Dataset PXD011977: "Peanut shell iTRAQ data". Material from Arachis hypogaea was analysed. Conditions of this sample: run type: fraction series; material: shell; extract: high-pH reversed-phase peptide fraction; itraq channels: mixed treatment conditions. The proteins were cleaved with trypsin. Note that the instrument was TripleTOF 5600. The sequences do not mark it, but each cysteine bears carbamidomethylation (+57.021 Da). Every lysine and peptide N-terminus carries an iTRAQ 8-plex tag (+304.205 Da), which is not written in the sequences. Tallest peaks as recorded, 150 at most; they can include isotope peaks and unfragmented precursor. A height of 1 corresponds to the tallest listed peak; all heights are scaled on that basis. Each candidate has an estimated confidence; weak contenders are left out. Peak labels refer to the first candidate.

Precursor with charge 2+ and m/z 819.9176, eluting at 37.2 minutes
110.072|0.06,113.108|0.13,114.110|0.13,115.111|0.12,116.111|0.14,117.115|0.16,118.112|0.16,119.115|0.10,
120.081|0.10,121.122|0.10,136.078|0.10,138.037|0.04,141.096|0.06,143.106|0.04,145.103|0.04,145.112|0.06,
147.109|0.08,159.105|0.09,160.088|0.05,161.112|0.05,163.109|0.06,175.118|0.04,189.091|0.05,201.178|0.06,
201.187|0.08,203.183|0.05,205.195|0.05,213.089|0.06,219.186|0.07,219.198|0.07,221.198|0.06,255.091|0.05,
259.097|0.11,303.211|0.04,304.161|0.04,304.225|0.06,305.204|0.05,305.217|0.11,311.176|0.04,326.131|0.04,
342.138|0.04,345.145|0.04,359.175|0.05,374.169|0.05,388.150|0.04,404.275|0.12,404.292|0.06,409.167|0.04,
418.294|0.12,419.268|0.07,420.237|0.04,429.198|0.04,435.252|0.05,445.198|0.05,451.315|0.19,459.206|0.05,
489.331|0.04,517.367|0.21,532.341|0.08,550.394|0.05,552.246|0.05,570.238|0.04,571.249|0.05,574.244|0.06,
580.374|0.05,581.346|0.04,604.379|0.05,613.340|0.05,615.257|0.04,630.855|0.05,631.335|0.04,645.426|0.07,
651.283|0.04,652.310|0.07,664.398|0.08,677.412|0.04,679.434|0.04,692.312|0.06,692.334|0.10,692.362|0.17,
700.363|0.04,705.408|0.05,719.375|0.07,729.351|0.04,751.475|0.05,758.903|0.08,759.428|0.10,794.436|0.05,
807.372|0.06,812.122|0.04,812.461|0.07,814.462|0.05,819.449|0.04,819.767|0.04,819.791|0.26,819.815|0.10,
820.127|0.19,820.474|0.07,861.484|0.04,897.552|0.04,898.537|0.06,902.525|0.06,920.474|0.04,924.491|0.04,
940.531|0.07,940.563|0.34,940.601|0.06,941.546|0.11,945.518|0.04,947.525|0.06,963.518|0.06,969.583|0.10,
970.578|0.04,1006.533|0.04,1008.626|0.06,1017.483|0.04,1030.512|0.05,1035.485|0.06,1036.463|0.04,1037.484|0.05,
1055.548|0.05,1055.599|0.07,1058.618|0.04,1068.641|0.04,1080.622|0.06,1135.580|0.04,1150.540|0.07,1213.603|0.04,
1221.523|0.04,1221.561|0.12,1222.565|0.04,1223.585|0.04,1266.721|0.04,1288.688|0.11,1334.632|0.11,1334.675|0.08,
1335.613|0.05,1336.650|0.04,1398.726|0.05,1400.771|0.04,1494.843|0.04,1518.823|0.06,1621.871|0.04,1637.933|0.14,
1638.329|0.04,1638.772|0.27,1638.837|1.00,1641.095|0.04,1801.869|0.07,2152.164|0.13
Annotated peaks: y1 +R 175.118, y2 +E 304.161, y6 692.334, y7 +N(+0.98) 807.372, y9 +DI 1035.485, y11 +AD 1221.561, b1 +L 418.294, b2 +A 489.331, b4 +DD 719.375, y3-NH3 374.169, b5-H2O 814.462, reporter ion 113.108, reporter ion 114.110, reporter ion 115.111, reporter ion 116.111, reporter ion 117.115, reporter ion 118.112, reporter ion 119.115, reporter ion 121.122, y11+i 1222.565
Interpretation: LADDIN(+0.98)GMISER (60%)
Measured neutral mass: 1637.821 Da